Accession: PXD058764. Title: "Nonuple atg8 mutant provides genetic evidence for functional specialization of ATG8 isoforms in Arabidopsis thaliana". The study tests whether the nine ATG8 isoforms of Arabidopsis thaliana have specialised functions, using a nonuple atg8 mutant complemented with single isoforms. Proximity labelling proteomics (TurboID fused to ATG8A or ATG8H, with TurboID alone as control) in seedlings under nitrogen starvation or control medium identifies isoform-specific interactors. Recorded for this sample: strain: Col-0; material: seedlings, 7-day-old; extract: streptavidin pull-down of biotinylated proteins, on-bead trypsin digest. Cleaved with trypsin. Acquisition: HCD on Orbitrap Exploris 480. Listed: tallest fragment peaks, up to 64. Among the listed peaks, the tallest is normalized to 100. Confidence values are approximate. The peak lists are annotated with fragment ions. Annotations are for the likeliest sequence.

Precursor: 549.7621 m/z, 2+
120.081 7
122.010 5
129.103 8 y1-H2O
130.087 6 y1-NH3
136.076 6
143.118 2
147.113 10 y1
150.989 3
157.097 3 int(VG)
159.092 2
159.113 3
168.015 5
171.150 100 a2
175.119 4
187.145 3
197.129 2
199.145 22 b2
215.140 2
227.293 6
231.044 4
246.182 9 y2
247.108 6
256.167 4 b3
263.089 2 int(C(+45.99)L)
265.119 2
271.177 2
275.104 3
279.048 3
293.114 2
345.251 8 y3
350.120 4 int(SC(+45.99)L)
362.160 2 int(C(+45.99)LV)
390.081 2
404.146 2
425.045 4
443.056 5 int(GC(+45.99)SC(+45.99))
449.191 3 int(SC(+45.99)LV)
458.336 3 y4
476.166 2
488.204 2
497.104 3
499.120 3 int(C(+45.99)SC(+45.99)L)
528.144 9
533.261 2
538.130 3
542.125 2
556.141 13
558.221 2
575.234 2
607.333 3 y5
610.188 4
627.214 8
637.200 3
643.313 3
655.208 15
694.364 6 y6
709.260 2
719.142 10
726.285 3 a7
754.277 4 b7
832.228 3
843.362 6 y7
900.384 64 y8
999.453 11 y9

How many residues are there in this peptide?
Length: 10 residues.

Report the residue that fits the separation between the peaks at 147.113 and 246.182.
The match is valine (V): gap 99.069, residue mass 99.068.

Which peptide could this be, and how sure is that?
- VVGC(+45.99)SC(+45.99)LVVK (very high)